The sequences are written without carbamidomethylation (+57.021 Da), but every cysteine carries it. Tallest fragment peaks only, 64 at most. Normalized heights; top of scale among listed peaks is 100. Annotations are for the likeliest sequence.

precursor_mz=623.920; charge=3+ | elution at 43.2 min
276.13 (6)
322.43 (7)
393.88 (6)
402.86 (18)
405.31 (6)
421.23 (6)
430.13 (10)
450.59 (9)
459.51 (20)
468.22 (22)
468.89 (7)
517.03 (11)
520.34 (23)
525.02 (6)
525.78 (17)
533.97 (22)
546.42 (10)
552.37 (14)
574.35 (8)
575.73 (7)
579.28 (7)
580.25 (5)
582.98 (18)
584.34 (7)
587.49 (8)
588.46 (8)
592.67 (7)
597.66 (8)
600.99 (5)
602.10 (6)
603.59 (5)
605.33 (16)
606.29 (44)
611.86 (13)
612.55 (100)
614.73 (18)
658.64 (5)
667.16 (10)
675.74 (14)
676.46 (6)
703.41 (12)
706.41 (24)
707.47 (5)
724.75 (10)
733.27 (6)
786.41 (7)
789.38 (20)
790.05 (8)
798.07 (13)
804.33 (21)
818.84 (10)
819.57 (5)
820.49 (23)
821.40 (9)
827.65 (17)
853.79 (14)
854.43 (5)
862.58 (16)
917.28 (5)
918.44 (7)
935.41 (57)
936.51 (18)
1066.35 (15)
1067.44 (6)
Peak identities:
y(2) +EK 276.13
y(3) +E 405.31
y(4) +D 520.34
y(5) +W 706.41
y(6) +N 820.49
y(8) +MD 1066.35
y(8) 2+ 533.97
y(9) 2+ +T 584.34
y(13) 2+ 827.65
b(5) 588.46
b(6) +D 703.41
b(7) +T 804.33
b(7) 2+ 402.86
b(9) 2+ +MD 525.78
b(10) 2+ +N 582.98
b(11) 2+ +W 675.74
b(12) 2+ +D 733.27
b(13) 2+ +E 798.07
b(14) 2+ +E 862.58
b(7)-H2O 786.41
y(7) 2+ or b(8) 2+ 468.22
y(7) or b(8) 935.41
y(5) 13C 707.47
y(6) 13C 821.40
y(8) 13C 1067.44
First choice: SEKENDTMDNWDEEK
Confidence in the match: 99%
Matched intensity: 45% | From protein: Translation machinery-associated protein 46 (TMA46, Q12000) | Order taken from the database: S1-E2, K3-N5, M8-D9

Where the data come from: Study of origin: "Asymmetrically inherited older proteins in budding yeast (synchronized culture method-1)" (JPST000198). The sample under study is from Saccharomyces cerevisiae. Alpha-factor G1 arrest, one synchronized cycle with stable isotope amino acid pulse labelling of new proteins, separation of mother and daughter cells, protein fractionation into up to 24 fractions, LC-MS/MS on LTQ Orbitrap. Recorded for this sample: material: mother cells; treatment: alpha-factor synchronization; time: one cell cycle after G1 release; fraction: fraction 2. Protease: trypsin. The measurements were made on LTQ Orbitrap. Expect fragment mass errors of up to 0.5 m/z.